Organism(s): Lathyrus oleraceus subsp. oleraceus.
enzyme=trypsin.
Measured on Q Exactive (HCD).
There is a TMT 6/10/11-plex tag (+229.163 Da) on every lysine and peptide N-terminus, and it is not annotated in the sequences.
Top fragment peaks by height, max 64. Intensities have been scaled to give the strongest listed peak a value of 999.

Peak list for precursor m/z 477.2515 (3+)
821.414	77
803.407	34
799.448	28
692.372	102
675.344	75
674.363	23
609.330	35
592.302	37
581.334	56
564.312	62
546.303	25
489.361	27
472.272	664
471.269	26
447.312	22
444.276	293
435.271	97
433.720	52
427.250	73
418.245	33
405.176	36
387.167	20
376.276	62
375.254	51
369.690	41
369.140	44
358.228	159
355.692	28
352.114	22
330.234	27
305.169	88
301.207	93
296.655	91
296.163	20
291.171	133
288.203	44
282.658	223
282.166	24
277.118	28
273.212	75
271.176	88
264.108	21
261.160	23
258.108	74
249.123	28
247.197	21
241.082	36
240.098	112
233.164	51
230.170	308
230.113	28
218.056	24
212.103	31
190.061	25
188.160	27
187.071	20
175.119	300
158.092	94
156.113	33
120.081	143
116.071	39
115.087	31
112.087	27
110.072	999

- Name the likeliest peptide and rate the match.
  AGNHEQEFLR
Estimated confidence: 0.99

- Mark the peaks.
  y1 175.119
y2 288.203
y3 435.271
y4 564.312
y4^2 282.658
y5 692.372
y6 821.414
b1 301.207
b2 358.228
b3 472.272
b4 609.330
b4^2 305.169
b5^2 369.690
b6^2 433.720
y1-NH3 158.092
y2-NH3 271.176
y3-NH3 418.245
y4-H2O 546.303
y5-H2O 674.363
y5-NH3 675.344
y6-H2O 803.407
b4-NH3 592.302
b4-H2O^2 296.163
b4-NH3^2 296.655
a1 273.212
a2 330.234
a3 444.276
a4 581.334
int EQ-CO 230.113
int FL-CO 233.164
int EQ-H2O 240.098
int EF-CO 249.123
int EQ 258.108
int FL 261.160
int EF 277.118
int QEF-H2O 387.167
int QEF 405.176
imm. H 110.072
imm. R-NH3 112.087
imm. F 120.081
intact tag 230.170

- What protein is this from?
  Legumin A2 (LEGA2, P15838, Pisum sativum), residues 185 to 194 (shared; other genes: 1).